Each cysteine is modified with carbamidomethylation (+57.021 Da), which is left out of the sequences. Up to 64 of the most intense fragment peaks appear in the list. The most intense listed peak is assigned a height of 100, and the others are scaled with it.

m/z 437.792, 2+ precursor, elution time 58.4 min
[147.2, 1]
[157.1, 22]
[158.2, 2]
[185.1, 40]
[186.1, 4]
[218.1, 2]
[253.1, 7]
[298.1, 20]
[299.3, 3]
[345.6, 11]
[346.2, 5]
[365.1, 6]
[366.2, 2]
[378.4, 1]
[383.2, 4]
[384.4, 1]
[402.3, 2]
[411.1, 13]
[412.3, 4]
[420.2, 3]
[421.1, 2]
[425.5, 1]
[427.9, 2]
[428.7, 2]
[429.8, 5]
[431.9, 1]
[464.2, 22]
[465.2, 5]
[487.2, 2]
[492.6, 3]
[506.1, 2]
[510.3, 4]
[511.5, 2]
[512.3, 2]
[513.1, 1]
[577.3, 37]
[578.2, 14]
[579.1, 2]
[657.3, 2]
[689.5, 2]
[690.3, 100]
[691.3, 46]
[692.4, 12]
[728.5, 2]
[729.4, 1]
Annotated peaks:
mz,ion
157.1,a2
185.1,b2
298.1,b3
345.6,y6^2
365.1,y3
383.2,a4
402.3,y7^2
411.1,b4
412.3,b4 13C
428.7,p-H2O^2
464.2,y4
465.2,y4 13C
510.3,b5
577.3,y5
578.2,y5 13C
657.3,b6
690.3,y6
691.3,y6 13C
Suggested sequence: ALLIVFAK - almost certain
Elemental formula: C44H75N9O9; Monoisotopic mass: 873.5688 Da; Matched intensity: 83%; Bond coverage: 6 of 7; Neutral mass: 873.569 Da; Residues whose order the peaks leave open: A7-K8

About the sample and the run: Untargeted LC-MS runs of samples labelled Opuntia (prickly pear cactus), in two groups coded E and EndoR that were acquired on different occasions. Enzyme: trypsin. Fragmentation type: CID. Fragments were measured at unit resolution, so match them within 0.5 m/z.